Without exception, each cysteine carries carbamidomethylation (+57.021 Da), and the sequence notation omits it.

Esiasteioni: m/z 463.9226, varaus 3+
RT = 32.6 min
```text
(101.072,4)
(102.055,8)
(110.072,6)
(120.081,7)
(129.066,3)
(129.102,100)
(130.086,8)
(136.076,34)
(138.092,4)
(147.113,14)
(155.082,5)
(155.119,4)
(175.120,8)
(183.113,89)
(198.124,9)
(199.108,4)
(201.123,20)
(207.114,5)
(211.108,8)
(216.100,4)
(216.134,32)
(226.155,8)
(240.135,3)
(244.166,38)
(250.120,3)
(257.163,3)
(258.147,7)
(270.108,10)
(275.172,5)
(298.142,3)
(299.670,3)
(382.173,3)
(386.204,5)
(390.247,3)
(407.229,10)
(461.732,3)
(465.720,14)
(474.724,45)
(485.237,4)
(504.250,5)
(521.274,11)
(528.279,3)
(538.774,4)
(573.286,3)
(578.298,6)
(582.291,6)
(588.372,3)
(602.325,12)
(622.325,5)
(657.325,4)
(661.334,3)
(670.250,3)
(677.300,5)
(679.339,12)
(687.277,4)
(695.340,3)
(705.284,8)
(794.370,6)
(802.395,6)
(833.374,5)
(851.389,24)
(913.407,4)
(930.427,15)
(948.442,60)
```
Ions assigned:
m/z 147.113: y1 +K
m/z 275.172: y2 +Q
m/z 138.092: y2(2+)
m/z 244.166: y4(2+) +VL
m/z 588.372: y5 +T
m/z 802.395: b6
m/z 622.325: b10(2+)
m/z 129.102: y1-18
m/z 130.086: y1-17
m/z 257.163: y2-18
m/z 258.147: y2-17
m/z 101.072: immonium Q
m/z 102.055: immonium E
Leading candidate: KREEMQTVLQK
Certainty: 90%
Next best: none close
Mass error: +1.0 ppm
Explained intensity: 27%
Bond coverage: 4 of 10
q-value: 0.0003

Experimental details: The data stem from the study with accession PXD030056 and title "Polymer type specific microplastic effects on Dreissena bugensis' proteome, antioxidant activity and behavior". This one is from Dreissena rostriformis bugensis. Experimental condition: material: digestive gland. The digest was prepared with trypsin. What were the spectra measured on? Q Exactive HF-X.